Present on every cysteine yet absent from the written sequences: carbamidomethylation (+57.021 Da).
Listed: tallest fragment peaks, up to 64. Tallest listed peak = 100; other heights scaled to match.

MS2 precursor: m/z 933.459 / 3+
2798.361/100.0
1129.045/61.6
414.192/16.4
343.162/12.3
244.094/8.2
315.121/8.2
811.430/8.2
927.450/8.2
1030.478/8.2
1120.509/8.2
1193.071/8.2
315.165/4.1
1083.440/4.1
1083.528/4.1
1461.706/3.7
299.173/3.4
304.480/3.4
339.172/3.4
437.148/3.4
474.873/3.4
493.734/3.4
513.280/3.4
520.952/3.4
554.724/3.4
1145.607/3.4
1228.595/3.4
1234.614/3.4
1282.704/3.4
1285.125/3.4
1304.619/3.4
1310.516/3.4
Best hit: VNEAKPTDAQVEDFKKEVHEAEER
Reliability: 0.60
Explained peaks:
  315.165 a3
  343.162 b3
  414.192 b4
  927.450 precursor-H2O^3
  1083.528 b19^2
  1120.509 y19-NH3^2
  1129.045 y19^2
  1193.071 y20^2
  1228.595 y21^2

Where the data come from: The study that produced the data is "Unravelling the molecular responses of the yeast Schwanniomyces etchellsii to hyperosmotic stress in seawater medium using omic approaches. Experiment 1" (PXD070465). Experimental condition: organism: Schwanniomyces etchellsii; strain: CECT 11406; material: yeast cells. The sample was digested using trypsin. Instrument for these spectra: TripleTOF 6600+.